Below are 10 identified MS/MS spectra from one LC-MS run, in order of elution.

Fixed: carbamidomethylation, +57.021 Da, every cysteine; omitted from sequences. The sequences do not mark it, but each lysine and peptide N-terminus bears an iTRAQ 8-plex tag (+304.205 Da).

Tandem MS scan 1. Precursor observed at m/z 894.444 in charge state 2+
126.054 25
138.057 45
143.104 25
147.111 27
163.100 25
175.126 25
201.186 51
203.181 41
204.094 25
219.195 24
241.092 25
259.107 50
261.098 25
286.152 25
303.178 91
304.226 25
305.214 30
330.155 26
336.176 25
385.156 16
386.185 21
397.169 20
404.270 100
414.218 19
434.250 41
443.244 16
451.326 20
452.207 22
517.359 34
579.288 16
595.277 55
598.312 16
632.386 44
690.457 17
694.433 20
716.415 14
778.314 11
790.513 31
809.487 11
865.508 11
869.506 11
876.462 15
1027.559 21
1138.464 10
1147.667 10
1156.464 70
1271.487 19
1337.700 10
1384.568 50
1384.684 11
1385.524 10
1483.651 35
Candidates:
1. VLDANTCDYEQR - 0.90
Mods: only the fixed ones; Chemical formula: C67[13C]7H118N21[15N]O27S; Calculated mass: 1786.8463 Da; Neutral mass: 1786.873 Da; Order taken from the database: A4-D8, Y9-E10, Q11-R12
Peak annotations:
126.054 25 ?
138.057 45 ?
143.104 25 ?
147.111 27 ?
163.100 25 ?
175.126 25 ?
201.186 51 ?
203.181 41 ?
204.094 25 ?
219.195 24 ?
241.092 25 ?
259.107 50 ?
261.098 25 ?
286.152 25 y2-NH3
303.178 91 y2
304.226 25 ?
305.214 30 ?
330.155 26 ?
336.176 25 ?
385.156 16 ?
386.185 21 ?
397.169 20 ?
404.270 100 b1
414.218 19 ?
434.250 41 ?
443.244 16 ?
451.326 20 ?
452.207 22 ?
517.359 34 b2
579.288 16 ?
595.277 55 y4
598.312 16 ?
632.386 44 b3
690.457 17 ?
694.433 20 ?
716.415 14 ?
778.314 11 ?
790.513 31 ?
809.487 11 ?
865.508 11 ?
869.506 11 ?
876.462 15 ?
1027.559 21 ?
1138.464 10 y9-H2O
1147.667 10 ?
1156.464 70 y9
1271.487 19 y10
1337.700 10 ?
1384.568 50 y11
1384.684 11 ?
1385.524 10 ?
1483.651 35 ?

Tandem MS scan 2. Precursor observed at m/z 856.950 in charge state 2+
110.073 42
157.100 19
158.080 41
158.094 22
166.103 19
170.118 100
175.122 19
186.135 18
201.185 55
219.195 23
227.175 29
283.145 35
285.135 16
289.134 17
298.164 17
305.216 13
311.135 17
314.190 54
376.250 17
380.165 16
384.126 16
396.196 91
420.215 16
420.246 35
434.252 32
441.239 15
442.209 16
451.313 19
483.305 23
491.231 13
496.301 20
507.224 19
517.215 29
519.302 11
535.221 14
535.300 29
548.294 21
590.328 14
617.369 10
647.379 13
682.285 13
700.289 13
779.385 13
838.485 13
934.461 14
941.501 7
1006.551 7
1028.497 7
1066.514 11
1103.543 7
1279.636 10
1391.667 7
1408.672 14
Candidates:
1. ENVSVTEDNFVR - 0.90
Mods: only the fixed ones; Chemical formula: C66[13C]7H117N20[15N]O26; Calculated mass: 1711.8684 Da; Neutral mass: 1711.885 Da; Order taken from the database: S4-D8, N9-V11
Peak annotations:
110.073 42 ?
157.100 19 ?
158.080 41 ?
158.094 22 y1-NH3
166.103 19 ?
170.118 100 ?
175.122 19 y1
186.135 18 ?
201.185 55 ?
219.195 23 ?
227.175 29 ?
283.145 35 ?
285.135 16 ?
289.134 17 ?
298.164 17 ?
305.216 13 intact tag
311.135 17 ?
314.190 54 ?
376.250 17 ?
380.165 16 ?
384.126 16 ?
396.196 91 ?
420.215 16 ?
420.246 35 ?
434.252 32 b1
441.239 15 ?
442.209 16 ?
451.313 19 ?
483.305 23 ?
491.231 13 ?
496.301 20 ?
507.224 19 ?
517.215 29 ?
519.302 11 ?
535.221 14 ?
535.300 29 y4
548.294 21 b2
590.328 14 ?
617.369 10 ?
647.379 13 b3
682.285 13 ?
700.289 13 ?
779.385 13 ?
838.485 13 ?
934.461 14 ?
941.501 7 ?
1006.551 7 ?
1028.497 7 ?
1066.514 11 y9
1103.543 7 ?
1279.636 10 y11
1391.667 7 ?
1408.672 14 ?

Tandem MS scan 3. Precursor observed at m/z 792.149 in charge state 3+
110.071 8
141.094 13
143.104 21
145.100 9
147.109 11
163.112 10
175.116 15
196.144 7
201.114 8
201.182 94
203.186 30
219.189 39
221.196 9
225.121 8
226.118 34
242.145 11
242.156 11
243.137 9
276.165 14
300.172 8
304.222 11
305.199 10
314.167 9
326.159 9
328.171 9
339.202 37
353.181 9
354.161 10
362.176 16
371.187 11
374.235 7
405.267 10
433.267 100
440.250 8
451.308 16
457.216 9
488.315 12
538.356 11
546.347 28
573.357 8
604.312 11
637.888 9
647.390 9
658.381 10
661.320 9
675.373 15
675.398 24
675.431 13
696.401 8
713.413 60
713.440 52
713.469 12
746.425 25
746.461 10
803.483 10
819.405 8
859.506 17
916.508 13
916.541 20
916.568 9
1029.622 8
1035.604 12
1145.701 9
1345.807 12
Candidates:
1. QLEALGLAEKPQLVTR - 0.99
Mods: only the fixed ones; Chemical formula: C92[13C]14H184N28[15N]2O30; Calculated mass: 2373.4205 Da; Neutral mass: 2373.425 Da; Order taken from the database: P11-Q12, L13-V14
Peak annotations:
110.071 8 ?
141.094 13 ?
143.104 21 ?
145.100 9 ?
147.109 11 ?
163.112 10 ?
175.116 15 y1
196.144 7 ?
201.114 8 ?
201.182 94 ?
203.186 30 ?
219.189 39 ?
221.196 9 ?
225.121 8 ?
226.118 34 ?
242.145 11 ?
242.156 11 ?
243.137 9 ?
276.165 14 y2
300.172 8 ?
304.222 11 ?
305.199 10 ?
314.167 9 int. LEA
326.159 9 ?
328.171 9 ?
339.202 37 int. PQL
353.181 9 ?
354.161 10 ?
362.176 16 ?
371.187 11 ?
374.235 7 ?
405.267 10 a1
433.267 100 b1
440.250 8 ?
451.308 16 ?
457.216 9 ?
488.315 12 y4
538.356 11 ?
546.347 28 b2
573.357 8 y7(2+)
604.312 11 ?
637.888 9 y8(2+)
647.390 9 a3
658.381 10 b3-NH3
661.320 9 ?
675.373 15 ?
675.398 24 b3
675.431 13 ?
696.401 8 y6-NH3
713.413 60 ?
713.440 52 y6
713.469 12 ?
746.425 25 b4
746.461 10 ?
803.483 10 ?
819.405 8 ?
859.506 17 b5
916.508 13 ?
916.541 20 b6
916.568 9 ?
1029.622 8 b7
1035.604 12 ?
1145.701 9 ?
1345.807 12 y9

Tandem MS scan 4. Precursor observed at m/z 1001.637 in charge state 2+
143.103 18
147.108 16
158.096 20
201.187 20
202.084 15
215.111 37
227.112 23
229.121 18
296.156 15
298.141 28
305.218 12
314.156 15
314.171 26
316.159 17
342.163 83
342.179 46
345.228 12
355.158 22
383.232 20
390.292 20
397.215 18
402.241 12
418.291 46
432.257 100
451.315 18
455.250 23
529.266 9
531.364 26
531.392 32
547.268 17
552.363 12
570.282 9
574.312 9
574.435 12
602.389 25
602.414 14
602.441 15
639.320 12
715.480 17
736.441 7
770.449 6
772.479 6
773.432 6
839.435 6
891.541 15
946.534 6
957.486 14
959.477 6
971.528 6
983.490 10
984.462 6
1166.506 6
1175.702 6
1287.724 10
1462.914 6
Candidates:
1. LIAIPEGIPIETK - 0.90
Mods: only the fixed ones; Chemical formula: C79[13C]14H160N20[15N]2O25; Calculated mass: 2001.2335 Da; Neutral mass: 2001.259 Da; Order taken from the database: I2-A3, I4-I8, P9-E11
Peak annotations:
143.103 18 ?
147.108 16 ?
158.096 20 ?
201.187 20 ?
202.084 15 ?
215.111 37 ?
227.112 23 ?
229.121 18 ?
296.156 15 ?
298.141 28 ?
305.218 12 ?
314.156 15 ?
314.171 26 ?
316.159 17 ?
342.163 83 ?
342.179 46 ?
345.228 12 ?
355.158 22 ?
383.232 20 ?
390.292 20 ?
397.215 18 ?
402.241 12 ?
418.291 46 b1
432.257 100 ?
451.315 18 y1
455.250 23 ?
529.266 9 ?
531.364 26 ?
531.392 32 ?
547.268 17 ?
552.363 12 y2
570.282 9 ?
574.312 9 ?
574.435 12 ?
602.389 25 ?
602.414 14 b3
602.441 15 ?
639.320 12 ?
715.480 17 ?
736.441 7 ?
770.449 6 ?
772.479 6 ?
773.432 6 ?
839.435 6 ?
891.541 15 y5
946.534 6 ?
957.486 14 ?
959.477 6 ?
971.528 6 ?
983.490 10 ?
984.462 6 ?
1166.506 6 ?
1175.702 6 ?
1287.724 10 ?
1462.914 6 ?

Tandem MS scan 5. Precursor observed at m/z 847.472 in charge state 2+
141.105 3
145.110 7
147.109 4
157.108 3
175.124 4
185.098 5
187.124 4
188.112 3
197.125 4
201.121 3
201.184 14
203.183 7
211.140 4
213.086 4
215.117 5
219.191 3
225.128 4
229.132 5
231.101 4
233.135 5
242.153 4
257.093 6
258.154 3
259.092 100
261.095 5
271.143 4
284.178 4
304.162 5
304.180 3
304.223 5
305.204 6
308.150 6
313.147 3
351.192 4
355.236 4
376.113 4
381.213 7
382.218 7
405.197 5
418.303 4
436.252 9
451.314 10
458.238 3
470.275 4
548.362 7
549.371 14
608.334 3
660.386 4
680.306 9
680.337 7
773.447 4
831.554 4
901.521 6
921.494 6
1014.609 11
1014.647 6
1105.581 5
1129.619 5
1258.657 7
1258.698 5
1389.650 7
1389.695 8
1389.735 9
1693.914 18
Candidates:
1. MEDIQLAMVIAR - 0.90
Mods: only the fixed ones; Chemical formula: C66[13C]7H128N19[15N]O21S2; Calculated mass: 1692.9210 Da; Neutral mass: 1692.929 Da; Order taken from the database: Q5-L6, M8-R12
Peak annotations:
141.105 3 ?
145.110 7 ?
147.109 4 ?
157.108 3 y1-H2O
175.124 4 ?
185.098 5 ?
187.124 4 ?
188.112 3 ?
197.125 4 ?
201.121 3 ?
201.184 14 ?
203.183 7 ?
211.140 4 ?
213.086 4 ?
215.117 5 ?
219.191 3 ?
225.128 4 ?
229.132 5 y2-NH3
231.101 4 ?
233.135 5 ?
242.153 4 ?
257.093 6 ?
258.154 3 ?
259.092 100 ?
261.095 5 ?
271.143 4 ?
284.178 4 ?
304.162 5 ?
304.180 3 ?
304.223 5 ?
305.204 6 ?
308.150 6 ?
313.147 3 ?
351.192 4 ?
355.236 4 ?
376.113 4 ?
381.213 7 ?
382.218 7 ?
405.197 5 ?
418.303 4 ?
436.252 9 b1
451.314 10 ?
458.238 3 ?
470.275 4 ?
548.362 7 ?
549.371 14 ?
608.334 3 ?
660.386 4 y6
680.306 9 ?
680.337 7 ?
773.447 4 ?
831.554 4 ?
901.521 6 y8
921.494 6 ?
1014.609 11 y9
1014.647 6 ?
1105.581 5 b7
1129.619 5 y10
1258.657 7 ?
1258.698 5 y11
1389.650 7 ?
1389.695 8 ?
1389.735 9 ?
1693.914 18 precursor

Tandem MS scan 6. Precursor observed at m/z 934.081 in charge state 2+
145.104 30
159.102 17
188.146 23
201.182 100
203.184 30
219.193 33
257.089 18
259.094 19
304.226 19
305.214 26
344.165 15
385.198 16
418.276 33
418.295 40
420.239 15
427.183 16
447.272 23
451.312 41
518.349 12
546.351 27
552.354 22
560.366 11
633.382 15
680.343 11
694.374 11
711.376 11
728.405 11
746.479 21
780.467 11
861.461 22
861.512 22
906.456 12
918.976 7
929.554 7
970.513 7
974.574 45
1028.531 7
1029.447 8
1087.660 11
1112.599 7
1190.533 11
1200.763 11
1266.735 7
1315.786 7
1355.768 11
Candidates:
1. LQSLDLLLDTK - 0.99
Mods: only the fixed ones; Chemical formula: C70[13C]14H147N19[15N]2O25; Calculated mass: 1866.1287 Da; Neutral mass: 1866.147 Da; Order taken from the database: none
Peak annotations:
145.104 30 ?
159.102 17 ?
188.146 23 ?
201.182 100 ?
203.184 30 ?
219.193 33 ?
257.089 18 ?
259.094 19 ?
304.226 19 ?
305.214 26 intact tag
344.165 15 ?
385.198 16 ?
418.276 33 ?
418.295 40 b1
420.239 15 ?
427.183 16 ?
447.272 23 ?
451.312 41 y1
518.349 12 a2
546.351 27 b2
552.354 22 y2
560.366 11 ?
633.382 15 b3
680.343 11 ?
694.374 11 ?
711.376 11 ?
728.405 11 ?
746.479 21 b4
780.467 11 y4
861.461 22 ?
861.512 22 b5
906.456 12 ?
918.976 7 ?
929.554 7 ?
970.513 7 ?
974.574 45 b6
1028.531 7 ?
1029.447 8 ?
1087.660 11 b7
1112.599 7 ?
1190.533 11 ?
1200.763 11 b8
1266.735 7 ?
1315.786 7 b9
1355.768 11 ?

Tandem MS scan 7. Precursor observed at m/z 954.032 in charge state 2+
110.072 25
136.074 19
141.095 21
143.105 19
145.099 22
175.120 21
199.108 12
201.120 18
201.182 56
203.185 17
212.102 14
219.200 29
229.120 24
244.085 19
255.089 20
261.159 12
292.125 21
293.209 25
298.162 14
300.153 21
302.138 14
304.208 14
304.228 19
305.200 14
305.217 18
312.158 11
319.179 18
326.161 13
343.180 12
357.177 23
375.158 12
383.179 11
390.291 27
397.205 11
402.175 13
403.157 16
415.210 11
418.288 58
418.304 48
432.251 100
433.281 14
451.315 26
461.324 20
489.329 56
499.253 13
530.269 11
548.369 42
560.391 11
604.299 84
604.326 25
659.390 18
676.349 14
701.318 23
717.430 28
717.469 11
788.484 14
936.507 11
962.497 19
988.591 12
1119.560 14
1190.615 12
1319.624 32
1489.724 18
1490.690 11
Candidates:
1. LAVEALSSLDGDLSGR - 0.99
Mods: only the fixed ones; Chemical formula: C74[13C]7H139N22[15N]O29; Calculated mass: 1906.0314 Da; Neutral mass: 1906.049 Da; Order taken from the database: L6-S7, S8-D10, G11-D12, L13-G15
Peak annotations:
110.072 25 ?
136.074 19 ?
141.095 21 ?
143.105 19 ?
145.099 22 ?
175.120 21 y1
199.108 12 ?
201.120 18 ?
201.182 56 ?
203.185 17 ?
212.102 14 ?
219.200 29 ?
229.120 24 ?
244.085 19 ?
255.089 20 ?
261.159 12 ?
292.125 21 ?
293.209 25 ?
298.162 14 ?
300.153 21 int. AVE
302.138 14 y3-NH3
304.208 14 ?
304.228 19 ?
305.200 14 ?
305.217 18 ?
312.158 11 ?
319.179 18 ?
326.161 13 ?
343.180 12 ?
357.177 23 ?
375.158 12 ?
383.179 11 ?
390.291 27 ?
397.205 11 ?
402.175 13 ?
403.157 16 ?
415.210 11 ?
418.288 58 ?
418.304 48 b1
432.251 100 y4
433.281 14 ?
451.315 26 ?
461.324 20 ?
489.329 56 b2
499.253 13 ?
530.269 11 ?
548.369 42 ?
560.391 11 ?
604.299 84 y6
604.326 25 ?
659.390 18 ?
676.349 14 ?
701.318 23 y7-H2O
717.430 28 b4
717.469 11 ?
788.484 14 b5
936.507 11 ?
962.497 19 ?
988.591 12 b7
1119.560 14 y11
1190.615 12 y12
1319.624 32 y13
1489.724 18 y15
1490.690 11 ?

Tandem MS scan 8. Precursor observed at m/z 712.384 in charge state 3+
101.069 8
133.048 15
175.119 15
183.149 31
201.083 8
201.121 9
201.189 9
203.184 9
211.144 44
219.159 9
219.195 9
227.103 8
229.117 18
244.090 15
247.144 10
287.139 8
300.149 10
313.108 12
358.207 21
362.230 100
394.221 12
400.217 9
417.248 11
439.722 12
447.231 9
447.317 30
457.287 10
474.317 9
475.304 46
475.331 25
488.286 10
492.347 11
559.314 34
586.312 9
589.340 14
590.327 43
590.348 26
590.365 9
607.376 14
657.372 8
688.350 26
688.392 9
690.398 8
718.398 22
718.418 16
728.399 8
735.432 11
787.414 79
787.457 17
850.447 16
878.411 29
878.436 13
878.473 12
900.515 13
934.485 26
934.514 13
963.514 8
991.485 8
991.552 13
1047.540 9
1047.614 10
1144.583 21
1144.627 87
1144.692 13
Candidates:
1. GIDQCIPLFVEAALER - 0.99
Mods: only the fixed ones; Chemical formula: C88[13C]7H155N24[15N]O28S; Calculated mass: 2134.1399 Da; Neutral mass: 2134.130 Da; Order taken from the database: I2-D3, P7-L8, L14-E15
Peak annotations:
101.069 8 ?
133.048 15 ?
175.119 15 y1
183.149 31 ?
201.083 8 ?
201.121 9 ?
201.189 9 ?
203.184 9 ?
211.144 44 ?
219.159 9 ?
219.195 9 ?
227.103 8 ?
229.117 18 ?
244.090 15 ?
247.144 10 ?
287.139 8 y2-NH3
300.149 10 ?
313.108 12 ?
358.207 21 ?
362.230 100 b1
394.221 12 y7(2+)
400.217 9 y3-NH3
417.248 11 y3
439.722 12 ?
447.231 9 ?
447.317 30 a2
457.287 10 ?
474.317 9 ?
475.304 46 ?
475.331 25 ?
488.286 10 y4
492.347 11 ?
559.314 34 y5
586.312 9 ?
589.340 14 ?
590.327 43 ?
590.348 26 b3
590.365 9 ?
607.376 14 ?
657.372 8 ?
688.350 26 y6
688.392 9 ?
690.398 8 ?
718.398 22 b4
718.418 16 ?
728.399 8 ?
735.432 11 ?
787.414 79 ?
787.457 17 ?
850.447 16 ?
878.411 29 ?
878.436 13 b5
878.473 12 y15-H2O(2+)
900.515 13 ?
934.485 26 ?
934.514 13 y8
963.514 8 ?
991.485 8 ?
991.552 13 ?
1047.540 9 ?
1047.614 10 ?
1144.583 21 ?
1144.627 87 y10
1144.692 13 ?

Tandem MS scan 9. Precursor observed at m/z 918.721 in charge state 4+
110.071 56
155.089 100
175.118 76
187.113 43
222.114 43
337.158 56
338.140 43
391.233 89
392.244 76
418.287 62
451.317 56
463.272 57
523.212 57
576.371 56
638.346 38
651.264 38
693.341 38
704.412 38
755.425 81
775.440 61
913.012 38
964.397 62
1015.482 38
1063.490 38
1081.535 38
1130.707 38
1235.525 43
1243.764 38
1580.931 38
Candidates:
1. SALQAIGVEAHQAIMIGDDIVGDVGGAQQCGMR - 0.90
Mods: only the fixed ones; Chemical formula: C146[13C]7H255N46[15N]O51S3; Calculated mass: 3670.8172 Da; Neutral mass: 3670.855 Da; Order taken from the database: A2-L3, A5-Q12, A13-M15, I16-V21, G22-D23, G25-Q28, C30-M32
Peak annotations:
110.071 56 immonium H
155.089 100 ?
175.118 76 y1
187.113 43 ?
222.114 43 ?
337.158 56 ?
338.140 43 ?
391.233 89 ?
392.244 76 b1
418.287 62 ?
451.317 56 ?
463.272 57 ?
523.212 57 y4
576.371 56 b3
638.346 38 ?
651.264 38 y5
693.341 38 ?
704.412 38 b4
755.425 81 b12(2+)
775.440 61 ?
913.012 38 b15(2+)
964.397 62 y9
1015.482 38 ?
1063.490 38 y10
1081.535 38 ?
1130.707 38 ?
1235.525 43 y12
1243.764 38 ?
1580.931 38 ?

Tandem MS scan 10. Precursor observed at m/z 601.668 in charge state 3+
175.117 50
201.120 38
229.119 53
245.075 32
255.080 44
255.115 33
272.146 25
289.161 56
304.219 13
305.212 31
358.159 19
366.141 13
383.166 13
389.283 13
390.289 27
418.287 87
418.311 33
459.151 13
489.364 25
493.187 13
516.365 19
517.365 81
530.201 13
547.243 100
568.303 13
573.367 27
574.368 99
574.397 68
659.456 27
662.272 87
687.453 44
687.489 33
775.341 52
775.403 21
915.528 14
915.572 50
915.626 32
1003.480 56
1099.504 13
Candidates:
1. LVGILDILDEENR - 0.99
Mods: only the fixed ones; Chemical formula: C72[13C]7H135N20[15N]O26; Calculated mass: 1802.0092 Da; Neutral mass: 1801.982 Da; Order taken from the database: L1-V2
Peak annotations:
175.117 50 y1
201.120 38 ?
229.119 53 ?
245.075 32 ?
255.080 44 ?
255.115 33 ?
272.146 25 ?
289.161 56 y2
304.219 13 ?
305.212 31 intact tag
358.159 19 int. LDE
366.141 13 ?
383.166 13 ?
389.283 13 ?
390.289 27 ?
418.287 87 ?
418.311 33 ?
459.151 13 ?
489.364 25 a2
493.187 13 ?
516.365 19 ?
517.365 81 b2
530.201 13 ?
547.243 100 y4
568.303 13 ?
573.367 27 ?
574.368 99 ?
574.397 68 b3
659.456 27 ?
662.272 87 y5
687.453 44 ?
687.489 33 ?
775.341 52 ?
775.403 21 ?
915.528 14 ?
915.572 50 b6
915.626 32 ?
1003.480 56 y8
1099.504 13 ?

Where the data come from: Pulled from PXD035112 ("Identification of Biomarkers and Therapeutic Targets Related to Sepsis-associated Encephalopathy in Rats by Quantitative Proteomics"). The sample was prepared from Rattus norvegicus. The study looks for brain proteins altered in sepsis-associated encephalopathy in a rat model. Rats got cecal ligation and puncture (CLP) or sham surgery, whole brains were taken 24 h later, and pooled brain lysates from both groups were compared by isobaric-labelled quantitative proteomics. Protease for the digest: trypsin. Run on TripleTOF 5600.